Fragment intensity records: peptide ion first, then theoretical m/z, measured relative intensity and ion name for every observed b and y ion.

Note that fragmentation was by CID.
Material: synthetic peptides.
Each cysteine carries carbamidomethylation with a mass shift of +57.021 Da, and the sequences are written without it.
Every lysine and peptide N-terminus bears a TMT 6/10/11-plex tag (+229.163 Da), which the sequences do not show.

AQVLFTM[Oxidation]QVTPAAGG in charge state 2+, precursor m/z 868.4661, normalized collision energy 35
301.207 : 4 <b1>
372.188 : 41 <y5>
429.266 : 3 <b2>
473.235 : 27 <y6>
528.334 : 7 <b3>
572.304 : 3 <y7>
641.418 : 15 <b4>
700.362 : 6 <y8>
788.487 : 24 <b5>
847.398 : 14 <y9>
889.534 : 5 <b6>
948.445 : 11 <y10>
1036.570 : 10 <b7>
1095.514 : 9 <y11>
1164.628 : 7 <b8>
1208.598 : 5 <y12>
1263.697 : 58 <b9>
1364.745 : 100 <b10>
1435.725 : 4 <y14>

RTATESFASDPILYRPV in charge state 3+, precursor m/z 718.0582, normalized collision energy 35
394.727 : 4 <b5 2+>
429.266 : 3 <y7 2+>
438.243 : 3 <b6 2+>
511.777 : 7 <b7 2+>
534.303 : 5 <y4>
547.296 : 9 <b8 2+>
590.812 : 5 <b9 2+>
639.348 : 6 <y11 2+>
647.388 : 15 <y5>
648.325 : 100 <b10 2+>
659.404 : 1 <b4>
696.852 : 4 <b11 2+>
753.393 : 5 <b12 2+>
760.472 : 3 <y6>
788.446 : 1 <b5>
809.936 : 4 <b13 2+>
857.524 : 47 <y7>
875.478 : 1 <b6>
891.467 : 1 <b14 2+>
969.518 : 2 <b15 2+>
972.551 : 3 <y8>
1022.547 : 1 <b7>
1059.583 : 4 <y9>
1093.584 : 1 <b8>
1130.620 : 2 <y10>
1295.643 : 4 <b10>

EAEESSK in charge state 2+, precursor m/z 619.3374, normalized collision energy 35
340.195 : 1 <y4 2+>
359.213 : 55 <b1>
376.276 : 25 <y1>
430.250 : 24 <b2>
440.235 : 4 <y6 2+>
463.308 : 28 <y2>
550.340 : 85 <y3>
559.292 : 73 <b3>
679.382 : 50 <y4>
688.335 : 75 <b4>
775.367 : 15 <b5>
808.425 : 31 <y5>
862.399 : 14 <b6>
879.462 : 100 <y6>

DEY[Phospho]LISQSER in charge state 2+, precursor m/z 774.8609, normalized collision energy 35
304.162 : 4 <y2>
345.197 : 52 <b1>
391.194 : 24 <y3>
474.240 : 31 <b2>
519.252 : 21 <y4>
602.766 : 4 <y9 2+>
606.284 : 66 <y5>
717.269 : 48 <b3>
719.368 : 24 <y6>
830.353 : 47 <b4>
832.452 : 16 <y7>
943.438 : 100 <b5>
1030.470 : 9 <b6>
1075.482 : 24 <y8>
1158.528 : 17 <b7>
1204.525 : 23 <y9>
1245.560 : 4 <b8>
1374.603 : 24 <b9>

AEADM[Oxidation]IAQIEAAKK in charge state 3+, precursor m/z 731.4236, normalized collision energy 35
301.207 : 16 <b1>
367.270 : 12 <y2 2+>
376.276 : 53 <y1>
402.789 : 24 <y3 2+>
430.250 : 33 <b2>
438.308 : 62 <y4 2+>
501.287 : 19 <b3>
502.829 : 43 <y5 2+>
559.371 : 47 <y6 2+>
616.314 : 100 <b4>
623.400 : 33 <y7 2+>
658.919 : 50 <y8 2+>
715.461 : 38 <y9 2+>
733.534 : 7 <y2>
763.349 : 45 <b5>
788.978 : 81 <y10 2+>
804.571 : 47 <y3>
846.492 : 10 <y11 2+>
875.608 : 52 <y4>
876.433 : 78 <b6>
882.010 : 40 <y12 2+>
908.998 : 33 <b13 2+>
946.532 : 24 <y13 2+>
947.471 : 29 <b7>
1004.650 : 62 <y5>
1075.529 : 21 <b8>
1117.734 : 21 <y6>
1188.613 : 7 <b9>
1245.793 : 10 <y7>
1316.830 : 7 <y8>
1317.656 : 16 <b10>
1388.693 : 2 <b11>

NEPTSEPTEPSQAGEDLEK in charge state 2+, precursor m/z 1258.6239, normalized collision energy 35
376.276 : 8 <y1>
473.256 : 23 <b2>
505.318 : 4 <y2>
570.308 : 1 <b3>
618.402 : 29 <y3>
671.356 : 6 <b4>
733.429 : 8 <y4>
758.388 : 8 <b5>
815.412 : 2 <y13 2+>
862.472 : 2 <y5>
887.431 : 68 <b6>
919.493 : 14 <y6>
984.484 : 2 <b7>
990.531 : 14 <y7>
1022.500 : 4 <y17 2+>
1085.531 : 9 <b8>
1118.589 : 3 <y8>
1205.621 : 14 <y9>
1214.574 : 71 <b9>
1302.674 : 100 <y10>
1398.659 : 3 <b11>
1431.716 : 11 <y11>
1526.717 : 7 <b12>
1532.764 : 2 <y12>
1597.754 : 10 <b13>
1629.817 : 90 <y13>
1654.776 : 2 <b14>
1758.859 : 4 <y14>
1783.818 : 4 <b15>
1845.891 : 6 <y15>
1898.845 : 23 <b16>
1946.939 : 2 <y16>

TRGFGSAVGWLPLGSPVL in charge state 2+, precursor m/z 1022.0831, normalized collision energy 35
328.223 : 6 <y3>
415.255 : 2 <y4>
472.277 : 1 <y5>
487.319 : 2 <b2>
531.798 : 3 <b9 2+>
585.361 : 1 <y6>
624.838 : 7 <b10 2+>
681.380 : 18 <b11 2+>
682.413 : 48 <y7>
691.409 : 3 <b4>
729.906 : 9 <b12 2+>
748.430 : 2 <b5>
786.448 : 20 <b13 2+>
795.497 : 17 <y8>
814.959 : 16 <b14 2+>
835.462 : 4 <b6>
856.978 : 2 <y17 2+>
858.475 : 27 <b15 2+>
906.500 : 11 <b7>
956.536 : 51 <b17 2+>
981.577 : 2 <y9>
1005.568 : 14 <b8>
1038.598 : 1 <y10>
1062.589 : 6 <b9>
1137.667 : 2 <y11>
1248.669 : 26 <b10>
1361.753 : 100 <b11>
1571.890 : 9 <b13>
1628.911 : 6 <b14>
1712.948 : 1 <y17>
1715.943 : 22 <b15>

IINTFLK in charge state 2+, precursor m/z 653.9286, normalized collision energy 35
343.254 : 78 <b1>
376.276 : 51 <y1>
456.338 : 51 <b2>
489.360 : 39 <y2>
570.381 : 32 <b3>
636.428 : 37 <y3>
671.429 : 21 <b4>
737.476 : 32 <y4>
818.497 : 28 <b5>
851.519 : 74 <y5>
931.581 : 30 <b6>
964.603 : 100 <y6>

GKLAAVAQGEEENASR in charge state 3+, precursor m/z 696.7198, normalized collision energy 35
262.151 : 2 <y2>
322.728 : 6 <b2 2+>
333.188 : 3 <y3>
379.270 : 18 <b3 2+>
414.789 : 62 <b4 2+>
447.231 : 18 <y4>
450.308 : 100 <b5 2+>
499.842 : 63 <b6 2+>
510.223 : 1 <y9 2+>
535.360 : 47 <b7 2+>
545.742 : 1 <y10 2+>
576.274 : 16 <y5>
599.390 : 42 <b8 2+>
627.900 : 15 <b9 2+>
644.450 : 4 <b2>
666.313 : 1 <y13 2+>
705.316 : 15 <y6>
756.943 : 18 <b11 2+>
757.534 : 19 <b3>
821.464 : 29 <b12 2+>
828.571 : 7 <b4>
834.359 : 9 <y7>
878.486 : 9 <b13 2+>
891.380 : 52 <y8>
899.608 : 11 <b5>
901.484 : 3 <y15 2+>
914.004 : 8 <b14 2+>
957.520 : 20 <b15 2+>
998.676 : 12 <b6>
1019.439 : 14 <y9>
1069.713 : 10 <b7>
1090.476 : 33 <y10>
1189.544 : 11 <y11>
1197.772 : 1 <b8>
1260.582 : 8 <y12>
1331.619 : 3 <y13>
1444.703 : 2 <y14>

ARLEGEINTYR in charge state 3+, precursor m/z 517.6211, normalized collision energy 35
175.119 : 29 <y1>
229.158 : 26 <b2 2+>
277.140 : 2 <y4 2+>
285.700 : 7 <b3 2+>
301.207 : 5 <b1>
333.682 : 2 <y5 2+>
338.182 : 15 <y2>
350.221 : 76 <b4 2+>
378.732 : 9 <b5 2+>
439.230 : 24 <y3>
443.253 : 98 <b6 2+>
457.308 : 2 <b2>
491.235 : 7 <y8 2+>
499.795 : 24 <b7 2+>
547.777 : 1 <y9 2+>
553.273 : 95 <y4>
556.817 : 68 <b8 2+>
570.393 : 1 <b3>
607.341 : 100 <b9 2+>
625.828 : 1 <y10 2+>
666.357 : 88 <y5>
688.872 : 84 <b10 2+>
699.435 : 67 <b4>
795.400 : 9 <y6>
852.421 : 46 <y7>
885.499 : 6 <b6>
981.464 : 8 <y8>
998.583 : 2 <b7>
1094.548 : 5 <y9>
1112.626 : 2 <b8>
1213.674 : 4 <b9>

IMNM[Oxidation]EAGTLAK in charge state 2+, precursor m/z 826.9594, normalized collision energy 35
343.254 : 67 <b1>
359.737 : 3 <y5 2+>
376.276 : 81 <y1>
447.313 : 76 <y2>
474.295 : 46 <b2>
560.397 : 59 <y3>
588.338 : 52 <b3>
590.316 : 3 <y9 2+>
655.836 : 3 <y10 2+>
661.445 : 27 <y4>
718.466 : 87 <y5>
735.373 : 13 <b4>
789.503 : 100 <y6>
864.416 : 36 <b5>
918.546 : 51 <y7>
935.453 : 29 <b6>
992.474 : 11 <b7>
1065.581 : 16 <y8>
1093.522 : 21 <b8>
1179.624 : 30 <y9>
1206.606 : 30 <b9>
1277.643 : 41 <b10>
1310.665 : 68 <y10>